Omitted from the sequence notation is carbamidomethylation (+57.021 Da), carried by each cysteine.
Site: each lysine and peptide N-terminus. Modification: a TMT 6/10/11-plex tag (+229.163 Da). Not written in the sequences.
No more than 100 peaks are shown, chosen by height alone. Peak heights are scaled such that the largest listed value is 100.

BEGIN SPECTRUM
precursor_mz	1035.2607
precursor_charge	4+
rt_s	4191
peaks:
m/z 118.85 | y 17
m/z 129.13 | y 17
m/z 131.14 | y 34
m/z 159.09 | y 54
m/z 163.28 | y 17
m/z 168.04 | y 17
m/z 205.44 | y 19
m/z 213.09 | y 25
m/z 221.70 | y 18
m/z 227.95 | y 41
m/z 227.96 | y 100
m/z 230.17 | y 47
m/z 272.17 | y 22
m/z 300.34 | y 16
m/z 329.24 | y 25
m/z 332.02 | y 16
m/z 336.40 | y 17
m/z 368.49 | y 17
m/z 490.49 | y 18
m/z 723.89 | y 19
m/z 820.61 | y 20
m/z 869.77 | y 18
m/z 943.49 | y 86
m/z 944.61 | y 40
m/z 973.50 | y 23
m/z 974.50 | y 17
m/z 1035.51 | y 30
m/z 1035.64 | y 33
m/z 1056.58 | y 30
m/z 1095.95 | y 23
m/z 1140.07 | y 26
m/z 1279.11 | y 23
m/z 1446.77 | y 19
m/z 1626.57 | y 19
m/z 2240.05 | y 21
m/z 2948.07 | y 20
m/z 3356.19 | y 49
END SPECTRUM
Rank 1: VPSSVEDLPDWQYDGSSTYQAHGENSDTTLKPR, probability 60%
Peak labels:
b7+: 943.49
immonium W: 159.09
whole tag: 230.17
y6+: 944.61
reporter ion: 131.14
b8+: 1056.58
b1+: 329.24
y15++: 973.50
y2+: 272.17
y11++: 723.89
y11+: 1446.77
reporter ion: 129.13

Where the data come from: organism=Drosophila melanogaster. The protease used was trypsin. Spectra were recorded on Orbitrap Fusion using HCD fragmentation.